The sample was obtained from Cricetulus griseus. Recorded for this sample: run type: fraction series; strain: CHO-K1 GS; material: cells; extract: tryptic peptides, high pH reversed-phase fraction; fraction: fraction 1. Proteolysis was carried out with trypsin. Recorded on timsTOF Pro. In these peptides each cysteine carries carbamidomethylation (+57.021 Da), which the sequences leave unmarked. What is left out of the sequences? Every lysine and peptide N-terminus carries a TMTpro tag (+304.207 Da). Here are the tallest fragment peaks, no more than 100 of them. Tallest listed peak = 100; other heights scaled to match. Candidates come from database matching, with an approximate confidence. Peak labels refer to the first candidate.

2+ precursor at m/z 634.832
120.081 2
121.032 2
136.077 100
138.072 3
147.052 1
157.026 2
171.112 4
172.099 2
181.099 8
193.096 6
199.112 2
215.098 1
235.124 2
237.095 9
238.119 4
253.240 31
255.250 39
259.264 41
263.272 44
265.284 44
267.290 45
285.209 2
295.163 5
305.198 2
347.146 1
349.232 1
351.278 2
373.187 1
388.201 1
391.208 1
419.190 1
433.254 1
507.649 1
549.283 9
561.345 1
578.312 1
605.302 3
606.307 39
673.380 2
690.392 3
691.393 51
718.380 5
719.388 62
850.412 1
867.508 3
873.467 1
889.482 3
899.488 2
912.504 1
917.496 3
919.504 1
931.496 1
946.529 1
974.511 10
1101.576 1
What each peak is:
136.077,imm(Y)
719.388,b4
691.393,a4
606.307,b3
974.511,b7
549.283,b2
295.163,y2
917.496,b6
899.488,b6-H2O
419.190,int. PTGY
578.312,a3
Sequence: EDGLPTGYL (90%)
Modifications: only the fixed ones | Formula: C51[13C]7H90N10[15N]2O19 | Explained intensity: 46% | Bonds covered: 5 of 8 | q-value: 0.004 | Specificity: one end was not made by the enzyme | Residues whose order the peaks leave open: E1-D2, P5-T6, Y8-L9